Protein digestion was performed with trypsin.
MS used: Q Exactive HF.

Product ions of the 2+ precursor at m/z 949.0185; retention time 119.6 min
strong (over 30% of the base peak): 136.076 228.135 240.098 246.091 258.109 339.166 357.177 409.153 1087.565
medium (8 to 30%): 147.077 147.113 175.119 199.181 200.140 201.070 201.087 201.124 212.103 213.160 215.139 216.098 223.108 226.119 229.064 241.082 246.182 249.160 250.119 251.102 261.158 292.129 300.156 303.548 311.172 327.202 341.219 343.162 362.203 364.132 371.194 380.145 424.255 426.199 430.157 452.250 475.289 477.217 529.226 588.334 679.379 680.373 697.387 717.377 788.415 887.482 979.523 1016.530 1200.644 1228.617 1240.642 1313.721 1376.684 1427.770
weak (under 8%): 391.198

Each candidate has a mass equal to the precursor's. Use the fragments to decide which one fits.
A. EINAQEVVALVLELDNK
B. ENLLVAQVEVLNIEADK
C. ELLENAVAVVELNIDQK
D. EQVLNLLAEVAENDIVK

Answer: D

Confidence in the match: very strong
Fragment matches: 147.113 y1; 240.098 b2-H2O; 241.082 b2-NH3; 246.182 y2; 258.109 b2; 300.156 AEV internal; 327.202 VLN internal; 339.166 b3-H2O; 341.219 QVL internal; 343.162 NDI internal; 357.177 b3; 371.194 AEVA internal; 430.157 AEND internal; 452.250 b4-H2O; 588.334 y5; 679.379 b6-H2O; 697.387 b6; 717.377 y6; 788.415 y7; 887.482 y8; 1016.530 y9; 1087.565 y10; 1200.644 y11; 1313.721 y12; 1427.770 y13